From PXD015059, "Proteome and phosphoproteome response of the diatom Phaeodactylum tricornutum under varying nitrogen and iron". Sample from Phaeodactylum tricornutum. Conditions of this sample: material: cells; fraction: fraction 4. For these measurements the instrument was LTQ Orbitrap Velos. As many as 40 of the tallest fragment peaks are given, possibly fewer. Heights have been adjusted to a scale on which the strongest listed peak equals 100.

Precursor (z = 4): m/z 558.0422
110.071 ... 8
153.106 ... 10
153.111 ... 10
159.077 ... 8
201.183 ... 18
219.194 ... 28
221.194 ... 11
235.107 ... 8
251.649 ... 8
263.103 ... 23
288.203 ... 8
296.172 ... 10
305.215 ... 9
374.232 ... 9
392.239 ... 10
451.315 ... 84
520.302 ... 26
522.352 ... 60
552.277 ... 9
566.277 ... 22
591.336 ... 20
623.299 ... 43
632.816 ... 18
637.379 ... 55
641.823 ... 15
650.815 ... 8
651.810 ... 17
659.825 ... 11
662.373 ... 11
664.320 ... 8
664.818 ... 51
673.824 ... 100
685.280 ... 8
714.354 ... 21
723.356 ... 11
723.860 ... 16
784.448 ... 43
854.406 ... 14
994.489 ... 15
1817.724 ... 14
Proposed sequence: (+304.21)-SQAAM(+15.99)NAHNTVFDAK(+304.21)
Reliability: 99%
Close rivals: none in contention
Mods: an iTRAQ 8-plex tag on the N-terminus, oxidation on M5 and an iTRAQ 8-plex tag on K15
Chemical formula: C81[13C]14H153N27[15N]2O30S
Monoisotopic mass: 2228.1469 Da
Precursor mass error: -3.2 ppm
Share of listed intensity explained: 74%
Bond coverage: 12 of 14
Measured neutral mass: 2228.140 Da
Stretches of unproven order: M5-A7
Annotated peaks: 673.824 [b10^2+]; 451.315 [y1]; 522.352 [y2]; 637.379 [y3]; 664.818 [b10-18^2+]; 623.299 [b9^2+]; 784.448 [y4]; 520.302 [b2]; 263.103 [int FD]; 566.277 [b8^2+]; 714.354 [b11-18^2+]; 591.336 [b3]; 723.860 [b11^2+ M+1]; 994.489 [b7]; 854.406 [b13^2+]; 723.356 [b11^2+]; 662.373 [b4]; 392.239 [b1]; 305.215 [cleaved tag]; 110.071 [immonium H]; 235.107 [int FD-28]